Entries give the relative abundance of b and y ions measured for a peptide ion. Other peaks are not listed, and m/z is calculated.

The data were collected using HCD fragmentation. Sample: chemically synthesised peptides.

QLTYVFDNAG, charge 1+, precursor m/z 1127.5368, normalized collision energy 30
242.150 909 b2
261.119 213 y3
343.198 999 b3
506.261 438 b4
523.215 281 y5
605.329 348 b5

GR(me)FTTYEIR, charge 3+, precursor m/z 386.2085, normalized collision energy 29
175.119 340 y1
228.146 100 b2
288.203 539 y2
290.658 50 y4^2
375.214 80 b3
417.246 999 y3
476.262 220 b4
577.309 320 b5
580.309 649 y4
681.357 110 y5
740.373 50 b6

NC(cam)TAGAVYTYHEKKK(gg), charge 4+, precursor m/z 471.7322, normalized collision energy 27
261.156 40 y1
275.081 50 b2
376.129 10 b3
389.251 20 y2
392.227 70 y5^2
404.212 80 y8^3
437.235 30 y9^3
473.759 110 y6^2
504.187 70 b5
517.346 30 y3
524.283 320 y7^2
575.224 170 b6
605.814 999 y8^2
646.388 40 y4
655.349 180 y9^2
674.293 30 b7
690.867 30 y10^2
719.378 90 y11^2
754.896 20 y12^2
783.447 50 y5
946.510 20 y6

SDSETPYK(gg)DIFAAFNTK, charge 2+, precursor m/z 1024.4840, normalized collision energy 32
147.113 70 y1
203.066 140 b2
248.160 190 y2
290.098 170 b3
362.203 270 y3
419.141 130 b4
509.272 330 y4
520.189 130 b5
580.309 310 y5
634.835 70 y10^2
651.346 380 y6
716.367 130 y11^2
764.893 999 y12^2
780.305 30 b7
798.414 460 y7
815.417 250 y13^2
911.499 260 y8
923.455 50 y15^2
1022.443 40 b8
1026.526 509 y9
1137.469 30 b9
1268.663 280 y10
1431.727 150 y11
1528.779 649 y12
1629.827 60 y13

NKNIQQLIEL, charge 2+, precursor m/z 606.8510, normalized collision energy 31
132.102 347 y1
261.145 245 y2
299.669 143 b5^2
357.188 102 b3
363.698 612 b6^2
374.229 61 y3
420.240 245 b7^2
470.272 224 b4
598.331 245 b5
726.389 836 b6
839.473 999 b7
952.557 428 b8
1081.600 102 b9

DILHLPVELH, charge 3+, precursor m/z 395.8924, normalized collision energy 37
156.077 999 y1
229.118 87 b2
269.161 300 y2
297.666 62 y5^2
342.202 25 b3
398.203 162 y3
422.737 37 y7^2
479.261 112 b4
497.272 87 y4
592.345 37 b5
594.325 250 y5
689.398 50 b6
707.409 62 y6

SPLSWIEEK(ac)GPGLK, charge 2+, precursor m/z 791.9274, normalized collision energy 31
147.113 70 y1
185.092 440 b2
260.197 20 y2
298.176 410 b3
317.218 20 y3
385.208 340 b4
414.271 320 y4
471.293 549 y5
571.287 110 b5
599.827 10 y10^2
641.398 270 y6
684.372 80 b6
748.411 90 y13^2
770.441 300 y7
813.414 20 b7
899.483 839 y8
942.457 20 b8
1012.567 999 y9
1112.562 30 b9
1198.647 659 y10
1285.679 799 y11
1398.763 190 y12

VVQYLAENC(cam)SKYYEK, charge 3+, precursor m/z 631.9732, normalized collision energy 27
147.113 80 y1
199.144 430 b2
276.155 60 y2
327.203 240 b3
409.208 10 y6^2
439.219 60 y3
490.266 40 b4
546.245 100 y8^2
602.282 90 y4
610.766 210 y9^2
646.285 669 y10^2
702.827 539 y11^2
730.377 30 y5
784.359 999 y12^2
817.409 50 y6
848.388 989 y13^2
897.922 190 y14^2
977.440 50 y7
1091.483 80 y8
1220.525 90 y9
1291.562 120 y10
1404.646 60 y11